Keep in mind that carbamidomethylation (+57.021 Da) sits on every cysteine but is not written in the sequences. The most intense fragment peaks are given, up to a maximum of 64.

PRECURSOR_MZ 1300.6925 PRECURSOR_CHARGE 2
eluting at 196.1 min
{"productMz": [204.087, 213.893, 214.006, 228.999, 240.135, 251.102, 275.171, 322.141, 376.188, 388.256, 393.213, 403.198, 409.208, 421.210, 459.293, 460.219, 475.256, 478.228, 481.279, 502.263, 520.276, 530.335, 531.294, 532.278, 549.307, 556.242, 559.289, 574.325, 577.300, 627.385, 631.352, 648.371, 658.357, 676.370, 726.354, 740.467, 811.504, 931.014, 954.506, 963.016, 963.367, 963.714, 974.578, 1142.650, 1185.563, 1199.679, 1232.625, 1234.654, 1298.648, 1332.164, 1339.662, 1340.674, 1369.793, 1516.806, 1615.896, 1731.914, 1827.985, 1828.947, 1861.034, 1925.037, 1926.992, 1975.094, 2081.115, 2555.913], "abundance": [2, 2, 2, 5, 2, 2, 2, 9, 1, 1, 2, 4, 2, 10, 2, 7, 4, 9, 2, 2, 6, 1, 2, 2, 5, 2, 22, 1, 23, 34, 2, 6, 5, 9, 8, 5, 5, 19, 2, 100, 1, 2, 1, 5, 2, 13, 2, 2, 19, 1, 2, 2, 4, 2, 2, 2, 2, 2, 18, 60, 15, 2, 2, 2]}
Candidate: SYAVVGVPPDVM[Oxidation]GIGPAYAIPAALQK
Probability correct: 0.99
PTMs: oxidation on M12
Chemical formula: C120H190N28O34S
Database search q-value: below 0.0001
Precursor neutral mass: 2599.370 Da
Residues the ladder does not order: S1-Y2, P9-D10, G13-I14, P16-A17, Q25-K26
Peaks accounted for: int. PAA (240.135); b2+ (251.102); y2+ (275.171); b3+ (322.141); y3+ (388.256); a4+ (393.213); b4-H2O+ (403.198); int. VPPD (409.208); b4+ (421.210); y4+ (459.293); int. PAALQ (481.279); b5-H2O+ (502.263); b5+ (520.276); y5+ (530.335); a6+ (549.307); int. PPDVM[Oxidation] (556.242); b6-H2O+ (559.289); b6+ (577.300); y6+ (627.385); y13-NH3++ (648.371); b7-H2O+ (658.357); b7+ (676.370); y7+ (740.467); y8+ (811.504); y19-CH4SO++ (931.014); y19-NH3++ (954.506); y19++ (963.016); y9+ (974.578); y11+ (1142.650); y12+ (1199.679); y14+ (1369.793); y15+ (1516.806); y16+ (1615.896); y18+ (1827.985); y19-CH4SO+ (1861.034); y19+ (1925.037); y21+ (2081.115)

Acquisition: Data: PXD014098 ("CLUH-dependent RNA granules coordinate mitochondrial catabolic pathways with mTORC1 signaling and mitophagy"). Material from Mus musculus was analysed. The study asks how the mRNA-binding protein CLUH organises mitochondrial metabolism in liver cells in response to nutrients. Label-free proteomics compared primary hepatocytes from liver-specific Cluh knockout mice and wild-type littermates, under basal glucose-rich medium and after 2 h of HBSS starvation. Sample details: material: primary hepatocytes; genotype: liver-specific Cluh knockout. Proteolytic enzyme: trypsin. Instrument: Q Exactive, HCD.